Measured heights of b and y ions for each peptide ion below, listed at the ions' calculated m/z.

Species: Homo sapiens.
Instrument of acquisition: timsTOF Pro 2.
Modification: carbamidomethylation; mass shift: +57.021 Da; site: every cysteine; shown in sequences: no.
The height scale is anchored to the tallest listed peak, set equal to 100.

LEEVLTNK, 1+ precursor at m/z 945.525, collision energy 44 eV
362.203:64.1 y3
372.177:100.0 b3
471.245:64.8 b4
475.287:89.8 y4
574.356:28.1 y5
584.329:71.1 b5
685.377:60.9 b6

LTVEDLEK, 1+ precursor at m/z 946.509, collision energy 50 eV
389.239:35.1 y3
504.266:100.0 y4
558.277:37.6 b5
633.309:52.0 y5
671.361:22.9 b6
732.377:27.2 y6
800.404:43.7 b7
833.425:35.8 y7

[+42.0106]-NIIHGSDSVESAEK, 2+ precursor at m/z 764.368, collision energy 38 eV
276.155:100.0 y2
434.225:81.2 y4
662.336:69.1 y6
664.341:79.4 b6
749.368:58.2 y7
864.395:33.3 y8
1008.448:64.8 y10
1145.507:50.3 y11
1258.591:34.5 y12

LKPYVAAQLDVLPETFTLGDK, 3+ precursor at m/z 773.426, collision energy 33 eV
504.256:100.0 y9^2
550.311:68.1 b10^2
560.798:43.1 y10^2
599.845:48.7 b11^2
656.387:56.4 b12^2
667.846:41.4 y12^2
743.445:30.6 b7
859.454:14.7 y16^2
871.504:64.6 b8
910.452:29.7 y8
984.588:7.8 b9
990.520:8.2 y18^2
1007.504:67.2 y9
1039.046:14.7 y19^2
1099.615:23.3 b10
1120.589:40.1 y10
1198.683:60.4 b11
1219.657:45.3 y11
1311.767:33.6 b12

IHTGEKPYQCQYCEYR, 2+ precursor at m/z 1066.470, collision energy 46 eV
538.262:100.0 b5
666.357:78.4 b6
1054.532:39.6 b9
1078.408:82.9 y7
1206.467:78.4 y8

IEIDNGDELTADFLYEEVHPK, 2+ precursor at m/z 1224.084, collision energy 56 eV
738.378:30.9 y6
757.336:33.1 b7
886.379:44.8 b8
901.441:91.2 y7
1014.525:100.0 y8
1100.511:86.0 b10
1286.575:59.6 b12
1433.643:55.1 b13

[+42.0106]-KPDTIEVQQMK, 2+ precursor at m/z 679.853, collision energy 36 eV
268.166:81.2 b2
406.212:37.6 y3
534.270:65.8 y4
633.339:45.0 y5
762.381:58.4 y6
875.466:54.3 y7
976.513:100.0 y8
1091.540:56.4 y9
1188.593:29.5 y10